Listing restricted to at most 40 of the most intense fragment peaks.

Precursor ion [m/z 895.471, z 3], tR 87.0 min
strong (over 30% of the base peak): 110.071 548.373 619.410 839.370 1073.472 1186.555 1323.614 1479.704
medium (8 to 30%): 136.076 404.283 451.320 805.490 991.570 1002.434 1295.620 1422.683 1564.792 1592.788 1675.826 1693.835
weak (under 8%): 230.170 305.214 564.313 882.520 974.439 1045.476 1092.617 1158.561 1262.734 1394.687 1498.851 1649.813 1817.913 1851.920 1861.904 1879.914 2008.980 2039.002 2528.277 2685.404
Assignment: [+304.2071]-VC[+57.0215]C[+57.0215]DYALHVGITWWAPK[+304.2071]
Probability correct: 99%
Modified residues: a TMTpro tag on the N-terminus, carbamidomethylation on C2, carbamidomethylation on C3 and a TMTpro tag on K17 | Elemental formula: C112[13C]14H188N26[15N]4O30S2 | Monoisotopic mass: 2683.3900 Da | Intensity explained: 94% | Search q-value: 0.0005 | From protein: Dihydropyrimidinase-related protein 5 (Dpysl5, Q9JHU0) | Location: 124-140 | Taxon: Rattus norvegicus | Observed mass: 2683.391 Da | Order taken from the database: C3-D4
Fragment matches:
  110.071 imm. H
  136.076 imm. Y
  305.214 tag ion
  404.283 b1
  451.320 y1
  548.373 y2
  564.313 b2
  619.410 y3
  805.490 y4
  839.370 b4
  974.439 a5
  991.570 y5
  1002.434 b5
  1045.476 a6
  1073.472 b6
  1092.617 y6
  1158.561 a7
  1186.555 b7
  1295.620 a8
  1323.614 b8
  1394.687 a9
  1422.683 b9
  1479.704 b10
  1498.851 y10
  1564.792 a11
  1592.788 b11
  1675.826 b12-H2O
  1693.835 b12
  1851.920 a13
  1861.904 b13-H2O
  1879.914 b13

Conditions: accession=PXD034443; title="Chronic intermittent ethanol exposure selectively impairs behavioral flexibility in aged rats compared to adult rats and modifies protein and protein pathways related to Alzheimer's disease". Organism: Rattus norvegicus. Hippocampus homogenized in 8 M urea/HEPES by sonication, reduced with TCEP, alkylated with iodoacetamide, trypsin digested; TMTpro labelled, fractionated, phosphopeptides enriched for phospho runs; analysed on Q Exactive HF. The sample: material: hippocampus; time: aged (70 weeks old at start); tmt mix: ethanol gavage and water gavage rats; fraction: 5. Proteins were subjected to digestion with trypsin. Instrument used: Q Exactive HF.